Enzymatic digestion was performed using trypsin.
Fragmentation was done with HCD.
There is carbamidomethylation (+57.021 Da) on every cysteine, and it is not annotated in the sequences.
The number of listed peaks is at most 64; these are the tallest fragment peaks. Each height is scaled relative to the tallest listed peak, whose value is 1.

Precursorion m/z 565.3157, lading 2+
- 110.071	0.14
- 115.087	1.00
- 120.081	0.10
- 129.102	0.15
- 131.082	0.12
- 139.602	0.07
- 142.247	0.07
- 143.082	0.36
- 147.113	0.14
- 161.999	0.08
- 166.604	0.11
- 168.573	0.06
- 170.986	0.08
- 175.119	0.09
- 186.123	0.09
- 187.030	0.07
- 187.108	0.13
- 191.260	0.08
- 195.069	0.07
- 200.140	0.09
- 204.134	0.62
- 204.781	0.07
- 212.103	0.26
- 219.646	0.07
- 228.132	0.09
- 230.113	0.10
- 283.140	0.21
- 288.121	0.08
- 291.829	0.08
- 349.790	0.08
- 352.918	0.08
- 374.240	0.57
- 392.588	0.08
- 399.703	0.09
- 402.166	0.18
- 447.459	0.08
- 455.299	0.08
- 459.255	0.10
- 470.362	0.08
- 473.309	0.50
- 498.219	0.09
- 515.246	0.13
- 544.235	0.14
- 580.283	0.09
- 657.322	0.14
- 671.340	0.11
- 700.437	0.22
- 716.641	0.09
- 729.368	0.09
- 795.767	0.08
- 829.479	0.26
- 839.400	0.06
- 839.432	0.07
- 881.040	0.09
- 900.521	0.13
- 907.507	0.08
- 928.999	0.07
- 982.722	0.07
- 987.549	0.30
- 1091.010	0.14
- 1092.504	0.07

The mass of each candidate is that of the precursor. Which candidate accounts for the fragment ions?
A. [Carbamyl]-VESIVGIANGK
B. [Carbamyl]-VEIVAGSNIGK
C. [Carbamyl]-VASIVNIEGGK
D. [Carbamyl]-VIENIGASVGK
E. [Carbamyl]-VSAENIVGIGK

Candidate E, [Carbamyl]-VSAENIVGIGK. b and y ions with a match: 4 for A, 4 for B, 5 for C, 4 for D and 12 for E.

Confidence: 0.99
Peak identities: y1 at 147.113 | y2 at 204.134 | y4 at 374.240 | y5 at 473.309 | y7 at 700.437 | y8 at 829.479 | y9 at 900.521 | y10 at 987.549 | b1 at 143.082 | b2 at 230.113 | b5 at 544.235 | b6 at 657.322 | y1-H2O at 129.102 | y2-H2O at 186.123 | y2-NH3 at 187.108 | b2-H2O at 212.103 | b3-H2O at 283.140 | a1 at 115.087 | internal-SAE at 288.121 | internal-SAEN at 402.166